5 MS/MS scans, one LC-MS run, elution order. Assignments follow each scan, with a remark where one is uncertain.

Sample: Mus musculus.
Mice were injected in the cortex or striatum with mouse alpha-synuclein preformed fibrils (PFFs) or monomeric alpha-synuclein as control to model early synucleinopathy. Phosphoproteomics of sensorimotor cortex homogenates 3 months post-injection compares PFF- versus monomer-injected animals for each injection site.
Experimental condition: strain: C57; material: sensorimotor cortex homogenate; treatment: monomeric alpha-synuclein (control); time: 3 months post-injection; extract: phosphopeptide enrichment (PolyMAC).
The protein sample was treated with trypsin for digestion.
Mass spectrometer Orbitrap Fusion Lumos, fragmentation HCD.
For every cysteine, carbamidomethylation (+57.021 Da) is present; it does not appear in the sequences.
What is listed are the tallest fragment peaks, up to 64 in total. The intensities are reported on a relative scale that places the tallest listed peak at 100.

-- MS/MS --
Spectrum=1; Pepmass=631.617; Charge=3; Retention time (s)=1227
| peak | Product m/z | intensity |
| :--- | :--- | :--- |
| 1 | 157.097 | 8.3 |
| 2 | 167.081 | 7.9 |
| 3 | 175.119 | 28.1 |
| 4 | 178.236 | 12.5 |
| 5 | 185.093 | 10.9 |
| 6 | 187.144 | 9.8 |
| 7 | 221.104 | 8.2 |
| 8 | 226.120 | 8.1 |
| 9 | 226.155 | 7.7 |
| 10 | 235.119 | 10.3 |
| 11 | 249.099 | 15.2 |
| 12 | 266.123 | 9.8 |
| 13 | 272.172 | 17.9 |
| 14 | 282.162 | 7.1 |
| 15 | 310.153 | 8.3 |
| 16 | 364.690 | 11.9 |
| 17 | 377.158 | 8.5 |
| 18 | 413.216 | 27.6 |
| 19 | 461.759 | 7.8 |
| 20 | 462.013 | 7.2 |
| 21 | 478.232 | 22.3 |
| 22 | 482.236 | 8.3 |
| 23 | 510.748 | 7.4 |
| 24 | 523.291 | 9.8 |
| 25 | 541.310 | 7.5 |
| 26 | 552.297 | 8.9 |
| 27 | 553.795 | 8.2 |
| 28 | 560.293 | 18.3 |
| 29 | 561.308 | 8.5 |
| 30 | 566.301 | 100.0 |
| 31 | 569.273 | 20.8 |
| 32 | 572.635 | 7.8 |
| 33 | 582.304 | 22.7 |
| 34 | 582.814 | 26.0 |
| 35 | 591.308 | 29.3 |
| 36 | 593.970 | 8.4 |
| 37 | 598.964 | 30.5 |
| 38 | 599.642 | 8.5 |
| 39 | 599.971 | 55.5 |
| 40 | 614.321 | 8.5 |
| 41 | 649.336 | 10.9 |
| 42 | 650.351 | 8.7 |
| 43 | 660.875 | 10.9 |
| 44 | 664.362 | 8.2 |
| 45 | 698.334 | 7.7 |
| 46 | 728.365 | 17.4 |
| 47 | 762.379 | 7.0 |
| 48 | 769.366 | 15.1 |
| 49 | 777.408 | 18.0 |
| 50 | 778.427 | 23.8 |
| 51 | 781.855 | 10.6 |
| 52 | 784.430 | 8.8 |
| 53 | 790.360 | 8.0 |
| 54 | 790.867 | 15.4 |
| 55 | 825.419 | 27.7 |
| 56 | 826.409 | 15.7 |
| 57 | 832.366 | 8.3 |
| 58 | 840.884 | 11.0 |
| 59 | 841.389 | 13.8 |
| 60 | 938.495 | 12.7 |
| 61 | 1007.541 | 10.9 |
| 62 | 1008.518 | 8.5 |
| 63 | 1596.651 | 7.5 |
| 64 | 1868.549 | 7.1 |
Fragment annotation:
- y1, 175.12
- y4, 478.23
- y5, 591.31
- y6, 728.37
- y6++, 364.69
- y7, 825.42
- y7++, 413.22
- y8, 938.50
- y9-H3PO4, 1007.54
- y12-H3PO4++, 660.88
- b2-H3PO4, 249.10
- b3-H3PO4, 377.16
- precursor-H3PO4+++, 598.96
Putative peptide: [+42.0106]-S[+79.9663]HQGKKS[+79.9663]IPHITSDR
Reliability: 99%
Elemental formula: C73H123N25O30P2; Monoisotopic mass: 1891.8343 Da; Organism: Mus musculus; Order taken from the database: S1-S7, T12-D14

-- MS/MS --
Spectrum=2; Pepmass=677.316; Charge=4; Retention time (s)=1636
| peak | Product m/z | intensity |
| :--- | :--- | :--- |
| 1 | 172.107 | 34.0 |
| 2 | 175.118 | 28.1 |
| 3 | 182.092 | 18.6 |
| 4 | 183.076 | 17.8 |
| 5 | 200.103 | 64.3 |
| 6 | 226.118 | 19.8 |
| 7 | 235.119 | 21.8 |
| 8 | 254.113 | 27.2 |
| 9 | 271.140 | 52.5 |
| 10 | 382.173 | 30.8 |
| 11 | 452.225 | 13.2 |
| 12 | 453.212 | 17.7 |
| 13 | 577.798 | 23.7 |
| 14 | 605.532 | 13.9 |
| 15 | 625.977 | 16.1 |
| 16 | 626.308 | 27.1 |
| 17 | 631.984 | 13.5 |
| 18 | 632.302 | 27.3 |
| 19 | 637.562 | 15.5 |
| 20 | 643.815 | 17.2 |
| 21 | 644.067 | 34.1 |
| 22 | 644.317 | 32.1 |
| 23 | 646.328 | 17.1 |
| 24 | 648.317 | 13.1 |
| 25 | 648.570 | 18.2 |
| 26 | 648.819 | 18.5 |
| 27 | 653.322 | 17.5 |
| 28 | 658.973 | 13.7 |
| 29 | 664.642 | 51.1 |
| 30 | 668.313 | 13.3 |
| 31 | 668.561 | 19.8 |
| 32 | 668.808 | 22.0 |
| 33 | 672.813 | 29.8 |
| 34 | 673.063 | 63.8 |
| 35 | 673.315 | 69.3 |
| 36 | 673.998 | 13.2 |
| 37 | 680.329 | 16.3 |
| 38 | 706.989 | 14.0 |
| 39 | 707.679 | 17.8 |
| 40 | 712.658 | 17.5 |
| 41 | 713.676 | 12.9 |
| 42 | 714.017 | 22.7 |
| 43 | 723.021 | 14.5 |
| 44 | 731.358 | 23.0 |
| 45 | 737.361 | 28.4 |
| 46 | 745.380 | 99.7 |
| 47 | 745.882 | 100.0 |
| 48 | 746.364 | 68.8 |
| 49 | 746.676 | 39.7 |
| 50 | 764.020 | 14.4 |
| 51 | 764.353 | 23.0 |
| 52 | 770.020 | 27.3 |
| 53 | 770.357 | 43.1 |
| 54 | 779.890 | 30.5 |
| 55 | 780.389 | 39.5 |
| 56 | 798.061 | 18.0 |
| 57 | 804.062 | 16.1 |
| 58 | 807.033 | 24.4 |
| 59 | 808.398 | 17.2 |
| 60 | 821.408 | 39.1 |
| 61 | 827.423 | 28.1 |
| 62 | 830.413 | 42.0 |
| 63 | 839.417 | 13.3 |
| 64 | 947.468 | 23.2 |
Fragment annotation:
- y1, 175.12
- y7, 827.42
- y11++, 577.80
- y12++, 646.33
- y14++, 745.38
- y18+++, 664.64
- y20+++, 712.66
- y22+++, 770.02
- b2, 200.10
- b3, 271.14
- y15-H3PO4++, 779.89
- y16-H3PO4++, 830.41
- y18-H3PO4++, 947.47
- b2-H2O, 182.09
- b2-NH3, 183.08
- b3-NH3, 254.11
- b4-NH3, 382.17
- b5-H2O, 452.23
- b5-NH3, 453.21
- a2, 172.11
- precursor-H2O++++, 672.81
- precursor-NH3++++, 673.06
- PH internal, 235.12
- precursor-NH3++++ M+1, 673.32
- y14++ M+1, 745.88
- y22+++ M+1, 770.36
- y15-H3PO4++ M+1, 780.39
Putative peptide: QAAQATGSPHTS[+79.9663]PTHGGGRPMPMPVR
Reliability: 95%
Elemental formula: C109H177N38O37PS2; Monoisotopic mass: 2705.2316 Da; Order taken from the database: Q1-A2, A5-T6, G7-S8, P9-S12, P13-T14, G16-R19, P20-V25

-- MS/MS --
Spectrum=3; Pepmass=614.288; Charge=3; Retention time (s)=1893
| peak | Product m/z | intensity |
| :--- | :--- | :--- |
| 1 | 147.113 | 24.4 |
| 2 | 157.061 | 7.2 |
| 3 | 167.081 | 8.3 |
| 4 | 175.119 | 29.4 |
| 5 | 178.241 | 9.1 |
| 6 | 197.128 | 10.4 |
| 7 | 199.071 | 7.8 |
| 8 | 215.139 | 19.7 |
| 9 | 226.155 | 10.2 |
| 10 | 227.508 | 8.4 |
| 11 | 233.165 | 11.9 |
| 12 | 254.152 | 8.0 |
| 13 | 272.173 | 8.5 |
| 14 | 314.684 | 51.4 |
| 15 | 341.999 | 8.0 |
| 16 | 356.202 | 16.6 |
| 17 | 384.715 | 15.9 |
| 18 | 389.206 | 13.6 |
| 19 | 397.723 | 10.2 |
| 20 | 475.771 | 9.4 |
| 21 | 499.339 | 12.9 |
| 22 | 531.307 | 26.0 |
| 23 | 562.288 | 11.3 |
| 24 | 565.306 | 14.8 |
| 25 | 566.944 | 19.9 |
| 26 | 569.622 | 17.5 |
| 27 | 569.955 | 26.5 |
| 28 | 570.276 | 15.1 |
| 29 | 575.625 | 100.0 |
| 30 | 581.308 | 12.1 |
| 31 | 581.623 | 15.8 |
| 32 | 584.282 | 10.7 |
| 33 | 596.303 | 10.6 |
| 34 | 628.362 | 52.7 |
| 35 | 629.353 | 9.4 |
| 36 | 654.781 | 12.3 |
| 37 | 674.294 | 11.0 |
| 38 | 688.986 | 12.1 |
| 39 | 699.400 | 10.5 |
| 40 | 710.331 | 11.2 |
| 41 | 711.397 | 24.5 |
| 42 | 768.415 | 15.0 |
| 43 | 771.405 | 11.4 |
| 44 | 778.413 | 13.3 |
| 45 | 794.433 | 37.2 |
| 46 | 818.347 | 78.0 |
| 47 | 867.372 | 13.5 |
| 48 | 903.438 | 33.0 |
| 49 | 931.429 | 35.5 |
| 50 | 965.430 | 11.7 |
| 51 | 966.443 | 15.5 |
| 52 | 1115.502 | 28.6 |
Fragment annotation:
- y1, 175.12
- y4, 531.31
- y5, 628.36
- y5++, 314.68
- y10++, 584.28
- b5, 674.29
- b7, 818.35
- b8, 931.43
- y6-H3PO4, 711.40
- y6-H3PO4++, 356.20
- a8, 903.44
- precursor-H3PO4+++, 581.62
Putative peptide: RQEMESGITT[+79.9663]PPKMR
Reliability: 99%
Elemental formula: C72H126N23O27PS2; Monoisotopic mass: 1839.8373 Da; Organism: Mus musculus; Order taken from the database: R1-E5, S6-G7, T9-T10, P12-M14

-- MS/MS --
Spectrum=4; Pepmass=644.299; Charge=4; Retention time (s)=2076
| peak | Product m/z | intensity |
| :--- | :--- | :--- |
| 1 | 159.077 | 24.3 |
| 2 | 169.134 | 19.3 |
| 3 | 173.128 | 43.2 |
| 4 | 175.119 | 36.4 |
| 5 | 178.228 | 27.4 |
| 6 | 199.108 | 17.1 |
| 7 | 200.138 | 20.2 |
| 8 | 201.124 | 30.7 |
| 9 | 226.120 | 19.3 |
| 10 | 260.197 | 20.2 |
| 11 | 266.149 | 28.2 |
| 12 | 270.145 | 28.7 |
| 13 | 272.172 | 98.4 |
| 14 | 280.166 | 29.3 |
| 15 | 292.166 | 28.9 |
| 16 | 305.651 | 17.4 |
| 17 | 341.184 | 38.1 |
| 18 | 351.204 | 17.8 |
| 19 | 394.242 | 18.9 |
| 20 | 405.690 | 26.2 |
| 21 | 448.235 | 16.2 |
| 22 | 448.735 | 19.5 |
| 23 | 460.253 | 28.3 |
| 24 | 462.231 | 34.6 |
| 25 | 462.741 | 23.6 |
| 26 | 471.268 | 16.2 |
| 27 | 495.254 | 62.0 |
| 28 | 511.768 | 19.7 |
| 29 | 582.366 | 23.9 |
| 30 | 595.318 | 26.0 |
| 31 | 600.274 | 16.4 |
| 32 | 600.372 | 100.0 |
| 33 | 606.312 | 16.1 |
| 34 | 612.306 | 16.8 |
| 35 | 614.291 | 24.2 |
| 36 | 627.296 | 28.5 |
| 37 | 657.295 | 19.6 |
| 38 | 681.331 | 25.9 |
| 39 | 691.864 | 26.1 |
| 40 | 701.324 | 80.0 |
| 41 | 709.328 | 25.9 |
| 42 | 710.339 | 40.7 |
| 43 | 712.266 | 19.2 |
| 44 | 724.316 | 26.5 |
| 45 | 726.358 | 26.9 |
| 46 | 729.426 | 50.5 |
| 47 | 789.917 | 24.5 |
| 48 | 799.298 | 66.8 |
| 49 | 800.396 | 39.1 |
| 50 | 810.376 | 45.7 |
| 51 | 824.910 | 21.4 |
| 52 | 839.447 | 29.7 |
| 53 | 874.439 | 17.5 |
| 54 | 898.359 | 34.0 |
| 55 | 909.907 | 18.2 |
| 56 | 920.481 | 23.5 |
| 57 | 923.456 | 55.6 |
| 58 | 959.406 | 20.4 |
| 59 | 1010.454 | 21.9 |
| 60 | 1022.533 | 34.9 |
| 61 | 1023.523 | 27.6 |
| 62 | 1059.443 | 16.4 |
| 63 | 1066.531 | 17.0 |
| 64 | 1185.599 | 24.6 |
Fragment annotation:
- y1, 175.12
- y2, 272.17
- y6, 712.27
- y7, 799.30
- y8, 898.36
- b2, 200.14
- b6++, 305.65
- b7, 681.33
- b8, 810.38
- b8++, 405.69
- b9, 923.46
- b9++, 462.23
- b10, 1022.53
- b10++, 511.77
- b11, 1185.60
- y6-H3PO4, 614.29
- y7-H3PO4, 701.32
- y8-H3PO4, 800.40
- b13-H3PO4++, 691.86
- b15-H3PO4++, 789.92
- b16-H3PO4++, 839.45
- YK internal, 292.17
Putative peptide: AKTDHGAEIVYKS[+79.9663]PVVSGDTS[+79.9663]PR
Reliability: 85%
Competing matches: AKTDHGAEIVYKS[+79.9663]PVVSGDT[+79.9663]SPR (10%)
Elemental formula: C104H170N30O42P2; Monoisotopic mass: 2573.1564 Da; Organism: Mus musculus; Order taken from the database: A1-K2, T3-G6, K12-V15, G18-S21

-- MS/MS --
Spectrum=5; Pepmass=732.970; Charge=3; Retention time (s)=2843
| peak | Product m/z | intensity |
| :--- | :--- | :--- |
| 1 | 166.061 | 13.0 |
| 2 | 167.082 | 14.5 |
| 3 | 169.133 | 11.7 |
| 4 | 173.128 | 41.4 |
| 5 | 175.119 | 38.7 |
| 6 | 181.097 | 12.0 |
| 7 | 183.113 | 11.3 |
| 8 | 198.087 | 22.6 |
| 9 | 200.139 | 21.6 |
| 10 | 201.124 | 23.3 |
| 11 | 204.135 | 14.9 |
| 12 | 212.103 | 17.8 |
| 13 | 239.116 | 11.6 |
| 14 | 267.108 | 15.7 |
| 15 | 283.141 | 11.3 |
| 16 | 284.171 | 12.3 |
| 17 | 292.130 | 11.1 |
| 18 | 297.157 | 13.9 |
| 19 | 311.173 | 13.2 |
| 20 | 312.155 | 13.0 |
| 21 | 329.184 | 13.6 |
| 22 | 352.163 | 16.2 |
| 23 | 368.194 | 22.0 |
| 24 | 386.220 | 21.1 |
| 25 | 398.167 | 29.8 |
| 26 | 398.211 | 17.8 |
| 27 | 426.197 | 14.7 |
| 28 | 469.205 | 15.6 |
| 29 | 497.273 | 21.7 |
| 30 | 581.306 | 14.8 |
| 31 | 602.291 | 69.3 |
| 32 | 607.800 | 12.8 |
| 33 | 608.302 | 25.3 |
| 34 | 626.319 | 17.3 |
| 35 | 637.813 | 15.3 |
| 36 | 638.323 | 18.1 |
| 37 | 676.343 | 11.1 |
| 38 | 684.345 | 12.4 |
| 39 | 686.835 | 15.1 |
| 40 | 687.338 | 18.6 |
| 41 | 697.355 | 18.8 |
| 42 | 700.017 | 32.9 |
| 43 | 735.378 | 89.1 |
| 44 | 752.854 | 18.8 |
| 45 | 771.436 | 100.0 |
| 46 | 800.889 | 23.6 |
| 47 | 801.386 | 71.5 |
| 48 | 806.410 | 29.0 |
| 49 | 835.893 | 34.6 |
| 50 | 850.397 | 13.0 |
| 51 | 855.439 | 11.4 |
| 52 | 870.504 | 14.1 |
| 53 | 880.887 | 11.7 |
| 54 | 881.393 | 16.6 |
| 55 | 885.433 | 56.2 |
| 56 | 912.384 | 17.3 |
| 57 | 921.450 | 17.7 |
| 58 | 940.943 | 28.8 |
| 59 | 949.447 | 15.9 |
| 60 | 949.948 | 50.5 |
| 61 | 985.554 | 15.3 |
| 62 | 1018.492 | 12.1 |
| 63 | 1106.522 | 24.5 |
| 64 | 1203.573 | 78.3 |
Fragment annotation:
- y1, 175.12
- y6, 771.44
- y6++, 386.22
- y7, 870.50
- y11++, 637.81
- y3-NH3++, 200.14
- y5-NH3++, 329.18
Putative peptide: S[+79.9663]AYQDYDSDSDVPEELKR
Reliability: 40%
Competing matches: SAYQDY[+79.9663]DSDSDVPEELKR (10%); SAY[+79.9663]QDYDSDSDVPEELKR (10%)